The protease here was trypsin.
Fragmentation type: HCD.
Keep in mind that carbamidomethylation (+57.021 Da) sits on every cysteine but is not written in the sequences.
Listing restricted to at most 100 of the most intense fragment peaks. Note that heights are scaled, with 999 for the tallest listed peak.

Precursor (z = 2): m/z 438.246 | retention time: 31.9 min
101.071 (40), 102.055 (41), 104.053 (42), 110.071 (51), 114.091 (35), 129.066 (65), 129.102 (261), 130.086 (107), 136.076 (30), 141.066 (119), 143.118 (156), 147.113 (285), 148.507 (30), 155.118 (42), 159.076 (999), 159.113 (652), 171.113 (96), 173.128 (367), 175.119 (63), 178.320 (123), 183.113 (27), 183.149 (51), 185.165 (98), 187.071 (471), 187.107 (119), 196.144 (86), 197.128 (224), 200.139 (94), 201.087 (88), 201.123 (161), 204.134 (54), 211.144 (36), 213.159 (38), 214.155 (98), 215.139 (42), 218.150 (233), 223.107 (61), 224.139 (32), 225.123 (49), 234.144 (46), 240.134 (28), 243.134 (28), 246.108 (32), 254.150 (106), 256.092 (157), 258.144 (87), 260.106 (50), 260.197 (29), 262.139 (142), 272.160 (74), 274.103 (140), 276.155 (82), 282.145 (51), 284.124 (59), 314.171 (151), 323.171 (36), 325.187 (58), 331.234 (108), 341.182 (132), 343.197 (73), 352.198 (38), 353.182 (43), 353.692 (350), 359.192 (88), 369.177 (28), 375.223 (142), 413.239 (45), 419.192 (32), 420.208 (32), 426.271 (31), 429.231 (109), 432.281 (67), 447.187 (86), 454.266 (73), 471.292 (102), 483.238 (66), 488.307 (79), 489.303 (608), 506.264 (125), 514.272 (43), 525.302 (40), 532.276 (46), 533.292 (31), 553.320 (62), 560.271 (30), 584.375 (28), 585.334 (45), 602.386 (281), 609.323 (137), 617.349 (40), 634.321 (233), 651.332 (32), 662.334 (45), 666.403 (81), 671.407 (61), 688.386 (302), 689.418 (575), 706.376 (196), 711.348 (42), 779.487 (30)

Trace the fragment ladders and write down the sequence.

Neutral precursor mass: 874.477 Da, from m/z 438.246 at charge 2+.

y series (read from the C-terminus; start 19.018, water plus a proton):
y1 147.113: +128.095 = K
y2 218.150: +71.037 = A
y3 331.234: +113.084 = L/I
y4 432.281: +101.047 = T
y5 489.303: +57.022 = G
y6 602.386: +113.083 = L/I
y7 689.418: +87.032 = S
From the last y ion to the whole peptide (MH+): 186.07 = a gap (could be W, or A + D, or E + G, in either order)

b ions in order from the N-terminus, measured from a proton (1.007):
b(n) 187.071: +186.064 = a gap (could be W, or A + D, or E + G, in either order)
b(n) 274.103: +87.032 = S

These steps get as far as {186.064}SLGTLAK, leaving the gaps open. Each L may be isoleucine.

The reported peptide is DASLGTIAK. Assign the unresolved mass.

- DA: calculated 186.064, observed 186.064
Its calculated mass is 874.476 Da, and the precursor gives 874.477.

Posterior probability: 99%
Marked peaks: 129.102 is y1-H2O, 130.086 is y1-NH3, 147.113 is y1, 159.076 is a2, 187.071 is b2, 200.139 is y2-H2O, 201.123 is y2-NH3, 218.150 is y2, 240.134 is internal SLG-H2O, 246.108 is a3, 254.150 is internal ASL-H2O, 256.092 is b3-H2O, 258.144 is internal SLG, 272.160 is internal ASL, 274.103 is b3, 331.234 is y3, 343.197 is internal GTIA, 359.192 is internal SLGT, 369.177 is b4-H2O, 432.281 is y4, 471.292 is y5-H2O, 489.303 is y5, 584.375 is y6-H2O, 602.386 is y6, 671.407 is y7-H2O, 689.418 is y7